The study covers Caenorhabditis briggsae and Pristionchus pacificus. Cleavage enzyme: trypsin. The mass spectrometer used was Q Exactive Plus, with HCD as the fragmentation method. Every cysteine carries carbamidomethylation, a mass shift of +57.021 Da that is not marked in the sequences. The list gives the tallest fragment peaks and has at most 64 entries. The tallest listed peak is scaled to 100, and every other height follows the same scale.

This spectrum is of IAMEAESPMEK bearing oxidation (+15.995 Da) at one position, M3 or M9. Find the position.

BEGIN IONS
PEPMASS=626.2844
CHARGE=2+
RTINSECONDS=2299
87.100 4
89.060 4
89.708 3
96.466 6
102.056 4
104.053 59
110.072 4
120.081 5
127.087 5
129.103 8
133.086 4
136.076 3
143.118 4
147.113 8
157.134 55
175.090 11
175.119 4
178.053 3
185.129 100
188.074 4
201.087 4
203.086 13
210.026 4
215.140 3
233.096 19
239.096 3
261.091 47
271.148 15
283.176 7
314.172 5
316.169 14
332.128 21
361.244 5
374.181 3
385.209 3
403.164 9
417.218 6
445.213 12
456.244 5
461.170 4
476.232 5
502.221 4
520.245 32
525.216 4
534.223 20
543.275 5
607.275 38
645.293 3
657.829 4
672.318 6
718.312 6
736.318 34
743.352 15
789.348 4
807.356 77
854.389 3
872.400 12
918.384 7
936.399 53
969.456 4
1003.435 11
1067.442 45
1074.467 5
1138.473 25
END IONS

The peptide is IAMEAESPM[+15.9949]EK, with the modification on M9. M9 accounts for y5 at 607.275, y7 at 807.356 and y8 at 936.399, which M3 cannot do.

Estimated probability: 99%
Fragment matches:
m/z 102.056: immonium E
m/z 104.053: immonium M
m/z 129.103: y1-H2O
m/z 147.113: y1
m/z 157.134: a2
m/z 175.090: AM-CO internal
m/z 185.129: b2
m/z 201.087: EA internal
m/z 203.086: AM internal
m/z 233.096: ME-CO internal
m/z 261.091: ME internal
m/z 316.169: b3
m/z 332.128: AME internal
m/z 403.164: AMEA internal
m/z 417.218: a4
m/z 445.213: b4
m/z 456.244: y4-CH4SO
m/z 461.170: MEAE internal
m/z 502.221: y9-CH4SO²⁺
m/z 520.245: y4
m/z 525.216: y9-H2O²⁺
m/z 534.223: y9²⁺
m/z 543.275: y5-CH4SO
m/z 607.275: y5
m/z 645.293: b6
m/z 672.318: y6-CH4SO
m/z 718.312: y6-H2O
m/z 736.318: y6
m/z 789.348: y7-H2O
m/z 807.356: y7
m/z 872.400: y8-CH4SO
m/z 918.384: y8-H2O
m/z 936.399: y8
m/z 1003.435: y9-CH4SO
m/z 1067.442: y9
m/z 1138.473: y10